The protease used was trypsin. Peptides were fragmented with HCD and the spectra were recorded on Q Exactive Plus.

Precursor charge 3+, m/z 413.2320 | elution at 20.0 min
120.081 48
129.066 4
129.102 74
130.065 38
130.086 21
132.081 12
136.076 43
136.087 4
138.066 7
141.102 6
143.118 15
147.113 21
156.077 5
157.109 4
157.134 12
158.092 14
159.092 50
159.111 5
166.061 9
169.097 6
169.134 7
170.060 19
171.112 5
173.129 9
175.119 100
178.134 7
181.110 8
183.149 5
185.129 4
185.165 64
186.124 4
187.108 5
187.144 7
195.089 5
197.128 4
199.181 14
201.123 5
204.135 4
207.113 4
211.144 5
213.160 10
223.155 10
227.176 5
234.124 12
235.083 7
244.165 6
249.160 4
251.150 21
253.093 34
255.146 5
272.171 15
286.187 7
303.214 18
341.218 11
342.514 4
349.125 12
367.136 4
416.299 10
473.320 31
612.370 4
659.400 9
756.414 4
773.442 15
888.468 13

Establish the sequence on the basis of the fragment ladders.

Precursor m/z 413.2320 at 3+ works out to 1236.674 Da neutral mass.

The y ions, taken from the C-terminus, build up from water plus a proton (19.018):
y1 175.119: +156.101 = R
y2 303.214: +128.095 = K
y3 416.299: +113.085 = L/I
y4 473.320: +57.021 = G
y5 659.400: +186.080 = W
y6 773.442: +114.042 = N
y7 888.468: +115.026 = D
Between the last y ion and the whole peptide (MH+): 349.21 = a gap (residues unknown)

That gives [349.21 Da]DNWGLKR; these steps do not settle the rest. I and L are not distinguished.

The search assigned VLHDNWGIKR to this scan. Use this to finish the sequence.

349.21: VLH, 349.211 by calculation
Peptide mass: 1236.673 Da (calculated).

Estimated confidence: very high
Fragment matches: y1 at 175.119 | y2 at 303.214 | y3 at 416.299 | y4 at 473.320 | y5 at 659.400 | y6 at 773.442 | y7 at 888.468 | y8+++ at 342.514 | b2 at 213.160 | y1-H2O at 157.109 | y1-NH3 at 158.092 | y2-NH3 at 286.187 | y6-NH3 at 756.414 | a2 at 185.165 | internal HDN at 367.136 | W immonium at 159.092